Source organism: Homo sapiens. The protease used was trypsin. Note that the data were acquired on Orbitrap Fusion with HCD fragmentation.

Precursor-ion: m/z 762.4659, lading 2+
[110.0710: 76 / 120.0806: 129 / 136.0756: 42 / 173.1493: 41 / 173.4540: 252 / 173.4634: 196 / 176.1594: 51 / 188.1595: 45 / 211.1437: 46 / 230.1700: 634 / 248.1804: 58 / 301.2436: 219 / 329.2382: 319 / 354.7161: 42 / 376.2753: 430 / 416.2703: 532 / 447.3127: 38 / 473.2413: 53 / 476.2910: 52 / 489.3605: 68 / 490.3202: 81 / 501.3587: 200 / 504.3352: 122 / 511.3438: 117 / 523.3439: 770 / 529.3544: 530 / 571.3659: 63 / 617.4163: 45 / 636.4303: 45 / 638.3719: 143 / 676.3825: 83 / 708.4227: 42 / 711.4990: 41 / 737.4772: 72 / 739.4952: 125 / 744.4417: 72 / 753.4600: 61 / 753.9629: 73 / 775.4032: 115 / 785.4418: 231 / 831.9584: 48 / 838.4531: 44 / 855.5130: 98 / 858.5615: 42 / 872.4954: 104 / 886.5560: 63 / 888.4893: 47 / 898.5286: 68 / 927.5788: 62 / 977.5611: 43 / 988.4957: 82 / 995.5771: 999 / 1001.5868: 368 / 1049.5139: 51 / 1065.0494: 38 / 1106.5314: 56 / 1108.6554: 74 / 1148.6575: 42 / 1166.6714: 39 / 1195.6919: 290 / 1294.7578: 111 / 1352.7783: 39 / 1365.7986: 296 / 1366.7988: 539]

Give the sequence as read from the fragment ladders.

The precursor ion at m/z 762.4659 carries charge 2+, so its neutral mass is 1522.917 Da.

y ions, from the C-terminus, starting at water plus a proton (19.018):
y1 376.2753: +357.2575 = K(+229.16)
y2 523.3439: +147.0686 = F
y3 638.3719: +115.0280 = D
y4 785.4418: +147.0699 = F
y5 898.5286: +113.0868 = L/I
y6 995.5771: +97.0485 = P
y7 1108.6554: +113.0783 = L/I
y8 1195.6919: +87.0365 = S
The gap from the last y ion to the whole peptide (MH+) is 328.23, which corresponds to V with the terminal +229.16

The b series goes from the N-terminus, and its starting value is a proton (1.007):
b1 329.2382: +328.2309 = V with the terminal +229.16
b2 416.2703: +87.0321 = S
b3 529.3544: +113.0841 = L/I
b5 739.4952: +210.1408 = a gap (could be L/I + P, in either order)
b6 886.5560: +147.0608 = F
b7 1001.5868: +115.0308 = D
b8 1148.6575: +147.0707 = F
Subtract the last b ion from the whole peptide (MH+, less water): 357.26 = K(+229.16)

Sequence matched: [+229.1629]-VSLPLFDFK[+229.1629] (theoretical mass 1522.916 Da). The ladders do not distinguish L from I.

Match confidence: high, 99%
Fragment annotation: 376.2753 (y1+), 523.3439 (y2+), 638.3719 (y3+), 785.4418 (y4+), 898.5286 (y5+), 995.5771 (y6+), 1108.6554 (y7+), 1195.6919 (y8+), 329.2382 (b1+), 416.2703 (b2+), 529.3544 (b3+), 739.4952 (b5+), 886.5560 (b6+), 1001.5868 (b7+), 1148.6575 (b8+), 977.5611 (y6-H2O+), 511.3438 (b3-H2O+), 301.2436 (a1+), 501.3587 (a3+), 711.4990 (a5+), 858.5615 (a6+), 753.4600 (precursor-H2O++), 211.1437 (internal LP), 473.2413 (internal PLFD), 120.0806 (immonium F), 230.1700 (intact tag), 753.9629 (precursor-H2O++ iso1)